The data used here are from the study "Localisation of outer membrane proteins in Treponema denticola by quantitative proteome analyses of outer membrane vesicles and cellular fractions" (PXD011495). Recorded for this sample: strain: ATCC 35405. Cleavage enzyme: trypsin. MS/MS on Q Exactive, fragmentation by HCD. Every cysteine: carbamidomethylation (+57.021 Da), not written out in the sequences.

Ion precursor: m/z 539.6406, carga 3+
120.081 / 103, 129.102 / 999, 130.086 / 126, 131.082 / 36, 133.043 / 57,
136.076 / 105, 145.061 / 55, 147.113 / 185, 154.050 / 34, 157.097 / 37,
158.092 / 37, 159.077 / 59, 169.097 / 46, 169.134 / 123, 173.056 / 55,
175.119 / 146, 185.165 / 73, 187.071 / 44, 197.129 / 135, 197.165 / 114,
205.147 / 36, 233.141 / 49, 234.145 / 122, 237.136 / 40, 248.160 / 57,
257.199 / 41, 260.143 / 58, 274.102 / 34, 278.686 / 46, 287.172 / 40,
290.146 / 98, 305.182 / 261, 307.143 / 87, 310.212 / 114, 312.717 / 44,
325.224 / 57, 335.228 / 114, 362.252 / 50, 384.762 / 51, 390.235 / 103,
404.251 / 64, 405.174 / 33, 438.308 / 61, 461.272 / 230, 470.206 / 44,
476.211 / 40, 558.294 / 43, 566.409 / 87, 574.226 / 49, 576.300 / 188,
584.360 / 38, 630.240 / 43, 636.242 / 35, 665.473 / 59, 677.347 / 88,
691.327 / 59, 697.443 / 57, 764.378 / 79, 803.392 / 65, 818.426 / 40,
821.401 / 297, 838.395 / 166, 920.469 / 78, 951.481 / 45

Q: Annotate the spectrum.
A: y1 = 147.113; y2 = 248.160; y3 = 305.182; y4 = 404.251; y5 = 461.272; y6 = 576.300; y7 = 677.347; y8 = 764.378; y9 = 821.401; y10 = 920.469; b2 = 260.143; b5 = 584.360; b6 = 697.443; y1-18 = 129.102; y1-17 = 130.086; y3-18 = 287.172; y6-18 = 558.294; y9-18 = 803.392; b4-18^2 = 234.145; internal TDG = 274.102; internal PVL = 310.212; internal KPV = 325.224; internal KPVL = 438.308

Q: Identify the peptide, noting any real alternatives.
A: MKKPVLVGSTDGVGTK
Probability correct: 99%